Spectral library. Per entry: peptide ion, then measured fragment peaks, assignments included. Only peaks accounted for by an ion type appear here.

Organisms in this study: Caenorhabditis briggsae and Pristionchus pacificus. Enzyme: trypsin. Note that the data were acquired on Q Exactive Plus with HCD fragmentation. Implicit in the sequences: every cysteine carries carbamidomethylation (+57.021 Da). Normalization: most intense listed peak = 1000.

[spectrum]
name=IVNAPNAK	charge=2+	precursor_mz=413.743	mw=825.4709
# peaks
[86.097,1000] [L/I immonium]
[185.165,692] [a2]
[614.326,478] [y6]
[72.082,266] [V immonium]
[429.245,247] [y4]
[213.160,217] [b2]
[70.066,162] [P immonium]
[129.102,140] [y1-18]
[713.394,112] [y7]
[84.081,103] [K-17 immonium]
[147.113,76] [y1]
[500.283,74] [y5]
[597.300,42] [y6-17]
[158.092,38] [int(NA-28)]
[212.103,34] [int(PN)]
[87.056,34] [N immonium]
[327.203,30] [b3]
[283.140,29] [int(NAP)]
[186.088,29] [int(NA)]
[130.087,28] [y1-17]
[214.119,25] [int(VN)]
[299.208,24] [a3]
[218.149,21] [y2]
[200.139,20] [y2-18]
[357.199,17] [y7^2]
How sure: 0.99

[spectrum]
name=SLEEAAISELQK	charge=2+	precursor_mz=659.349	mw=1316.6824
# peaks
[173.129,1000] [a2]
[201.124,625] [b2]
[604.331,418] [y5]
[788.452,380] [y7]
[859.490,298] [y8]
[717.416,286] [y6]
[988.534,261] [y9]
[1117.575,244] [y10]
[330.167,205] [b3]
[242.150,182] [int(LQ)]
[147.113,159] [y1]
[259.092,146] [int(EE)]
[129.103,123] [y1-18]
[312.119,99] [int(EEA-18)]
[330.129,94] [int(EEA)]
[601.283,94] [b6]
[102.056,94] [E immonium]
[459.208,92] [b4]
[275.172,82] [y2]
[143.082,78] [int(AA)]
[388.256,77] [y3]
[517.299,69] [y4]
[258.145,69] [y2-17]
[130.087,64] [y1-17]
[272.125,64] [int(EAA)]
[241.082,60] [int(EE-18)]
[583.273,59] [b6-18]
[243.133,53] [int(LE)]
[714.374,50] [b7]
[530.244,49] [b5]
[231.097,44] [int(EE-28)]
[257.161,44] [y2-18]
[1099.569,41] [y10-18]
[512.233,40] [b5-18]
[101.072,37] [Q immonium]
[312.156,36] [b3-18]
[441.199,35] [b4-18]
[215.139,35] [int(LE-28)]
How sure: 0.99

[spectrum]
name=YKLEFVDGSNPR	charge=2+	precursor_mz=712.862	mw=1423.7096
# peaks
[1133.560,1000] [y10]
[292.166,697] [b2]
[1020.476,604] [y9]
[891.434,533] [y8]
[530.268,416] [y5]
[645.293,378] [y6]
[744.365,343] [y7]
[631.331,288] [y11^2]
[405.249,283] [b3]
[136.076,265] [Y immonium]
[534.294,143] [b4]
[120.081,128] [F immonium]
[272.172,119] [y2]
[275.140,112] [b2-17]
[387.240,109] [b3-18]
[243.134,91] [int(LE)]
[247.144,88] [int(FV)]
[681.363,77] [b5]
[895.450,67] [b7]
[780.429,63] [b6]
[175.120,62] [y1]
[664.336,52] [b5-17]
[390.202,50] [int(LEF)]
[215.139,42] [int(LE-28)]
[1002.464,40] [y9-18]
How sure: 0.99

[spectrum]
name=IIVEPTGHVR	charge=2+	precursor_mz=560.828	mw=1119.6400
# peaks
[199.181,1000] [a2]
[86.097,928] [L/I immonium]
[227.175,835] [b2]
[894.479,726] [y8]
[666.368,717] [y6]
[333.688,364] [y6^2]
[795.410,311] [y7]
[326.243,186] [b3]
[229.118,160] [int(VE)]
[201.124,144] [int(VE-28)]
[175.120,129] [y1]
[389.204,127] [y7-18^2]
[110.072,90] [H immonium]
[447.744,87] [y8^2]
[185.165,69] [int(IV-28)]
[455.288,63] [b4]
[213.160,60] [int(IV)]
[199.108,49] [int(PT)]
[504.288,45] [y9^2]
[777.400,44] [y7-18]
[342.201,40] [int(IVE)]
[398.210,38] [y7^2]
How sure: 0.98

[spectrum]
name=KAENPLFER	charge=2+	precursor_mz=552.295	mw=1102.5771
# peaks
[84.081,1000] [K-17 immonium]
[86.097,777] [L/I immonium]
[975.489,546] [y8]
[175.119,477] [y1]
[661.367,407] [y5]
[904.456,372] [y7]
[775.412,249] [y6]
[101.108,167] [a1]
[183.113,151] [b2-17]
[426.197,137] [b4-17]
[329.182,128] [b3]
[120.081,123] [F immonium]
[84.045,111] [E-18 immonium]
[112.087,110] [R-17 immonium]
[200.139,91] [b2]
[158.092,89] [y1-17]
[102.056,82] [E immonium]
How sure: 0.98